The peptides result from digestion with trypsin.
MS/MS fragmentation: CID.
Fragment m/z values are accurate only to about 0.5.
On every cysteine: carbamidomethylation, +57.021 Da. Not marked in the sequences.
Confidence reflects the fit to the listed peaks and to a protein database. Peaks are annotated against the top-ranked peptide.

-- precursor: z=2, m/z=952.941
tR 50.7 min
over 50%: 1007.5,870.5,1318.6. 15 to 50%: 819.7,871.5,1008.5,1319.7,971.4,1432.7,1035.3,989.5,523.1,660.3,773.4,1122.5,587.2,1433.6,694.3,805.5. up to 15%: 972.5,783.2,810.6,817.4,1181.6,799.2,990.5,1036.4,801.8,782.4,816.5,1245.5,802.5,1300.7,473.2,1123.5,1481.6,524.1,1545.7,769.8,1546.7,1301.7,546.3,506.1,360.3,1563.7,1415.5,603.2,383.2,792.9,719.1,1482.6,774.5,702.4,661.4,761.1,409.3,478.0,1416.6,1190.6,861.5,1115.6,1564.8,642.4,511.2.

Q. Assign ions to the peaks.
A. 360.3: y4, 546.3: y6, 603.2: y7, 660.3: y8, 773.4: y9, 870.5: y10, 1007.5: y11, 1122.5: y12, 1318.6: y14, 1432.7: y15, 1563.7: y16, 782.4: y16^2, 473.2: b4, 587.2: b5, 783.2: b7, 1035.3: b9, 1245.5: b11, 1416.6: b14, 1545.7: b15, 801.8: b16^2, 642.4: y8-H2O, 989.5: y11-H2O, 1300.7: y14-H2O, 661.4: y8 M+1, 774.5: y9 M+1, 871.5: y10 M+1, 1008.5: y11 M+1, 1036.4: b9 M+1, 1123.5: y12 M+1, 1301.7: y14-H2O M+1, 1319.7: y14 M+1, 1433.6: y15 M+1, 1564.8: y16 M+1

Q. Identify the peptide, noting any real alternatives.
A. GM(+15.99)HMNPVDHPLGGGEGVGK, very high, 98%

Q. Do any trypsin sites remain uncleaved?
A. None.